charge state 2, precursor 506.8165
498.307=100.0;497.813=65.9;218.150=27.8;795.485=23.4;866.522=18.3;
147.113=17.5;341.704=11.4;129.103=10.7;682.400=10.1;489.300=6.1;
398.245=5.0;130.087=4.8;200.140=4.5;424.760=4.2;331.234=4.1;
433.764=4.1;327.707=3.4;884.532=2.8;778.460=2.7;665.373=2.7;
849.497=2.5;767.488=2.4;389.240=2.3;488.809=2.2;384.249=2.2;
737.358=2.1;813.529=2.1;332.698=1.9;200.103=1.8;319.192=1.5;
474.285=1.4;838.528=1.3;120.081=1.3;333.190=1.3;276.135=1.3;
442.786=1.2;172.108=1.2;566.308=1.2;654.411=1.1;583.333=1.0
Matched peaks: 129.103 y1-H2O+, 130.087 y1-NH3+, 147.113 y1+, 172.108 a2+, 200.103 b2+, 200.140 y2-H2O+, 218.150 y2+, 331.234 y3+, 332.698 b6-H2O++, 333.190 b6-NH3++, 341.704 b6++, 389.240 b7-H2O++, 398.245 b7++, 424.760 b8-H2O++, 433.764 b8++, 442.786 y8++, 497.813 p-H2O++, 498.307 p-NH3++, 566.308 b5-NH3+, 583.333 b5+, 665.373 b6-NH3+, 682.400 b6+, 767.488 a7+, 778.460 b7-NH3+, 795.485 b7+, 813.529 y7+, 838.528 a8+, 849.497 b8-NH3+, 866.522 b8+
Sequence: QAIRNVIAK [99%]
PTMs: none
Error: -0.5 ppm
Matched intensity: 93%
Backbone bonds with an ion: 6 of 8

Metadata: The sample: run type: standard. MS2 fragmentation method: HCD. No biological sample was used; the peptides were synthesised.